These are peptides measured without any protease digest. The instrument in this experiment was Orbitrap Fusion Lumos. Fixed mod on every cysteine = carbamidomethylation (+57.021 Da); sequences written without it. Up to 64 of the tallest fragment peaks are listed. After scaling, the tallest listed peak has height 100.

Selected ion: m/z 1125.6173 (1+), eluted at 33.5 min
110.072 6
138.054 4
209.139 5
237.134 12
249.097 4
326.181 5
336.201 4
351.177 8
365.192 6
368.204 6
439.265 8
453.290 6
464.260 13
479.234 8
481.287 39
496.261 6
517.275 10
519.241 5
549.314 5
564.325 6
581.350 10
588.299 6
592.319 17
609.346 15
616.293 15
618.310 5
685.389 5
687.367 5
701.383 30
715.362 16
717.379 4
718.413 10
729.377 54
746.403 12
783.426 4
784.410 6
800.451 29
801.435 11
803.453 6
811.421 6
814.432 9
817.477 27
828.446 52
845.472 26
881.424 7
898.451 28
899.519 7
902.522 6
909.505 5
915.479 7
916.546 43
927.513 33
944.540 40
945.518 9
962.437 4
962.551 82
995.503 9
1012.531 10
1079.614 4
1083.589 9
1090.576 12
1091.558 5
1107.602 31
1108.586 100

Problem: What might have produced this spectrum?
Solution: LPNRQHVVY, confident

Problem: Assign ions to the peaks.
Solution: 110.07 -> imm H, 209.14 -> int. HV-28, 237.13 -> int. HV, 336.20 -> int. HVV, 365.19 -> int. QHV, 368.20 -> int. PNR, 453.29 -> a4, 464.26 -> b4-17, 481.29 -> b4, 496.26 -> int. PNRQ, 517.28 -> y4, 581.35 -> a5, 592.32 -> b5-17, 609.35 -> b5, 718.41 -> a6, 729.38 -> b6-17, 746.40 -> b6, 784.41 -> y6-17, 801.44 -> y6, 817.48 -> a7, 828.45 -> b7-17, 845.47 -> b7, 898.45 -> y7-17, 915.48 -> y7, 916.55 -> a8, 927.51 -> b8-17, 944.54 -> b8, 995.50 -> y8-17, 1012.53 -> y8, 1107.60 -> parent-18, 1108.59 -> parent-17

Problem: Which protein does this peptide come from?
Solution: Extracellular matrix protein 1 (ECM1, Q16610, Homo sapiens), residues 182 to 190.

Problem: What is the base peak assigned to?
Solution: That's parent-17 at m/z 1108.586, in other words the whole peptide after loss of ammonia.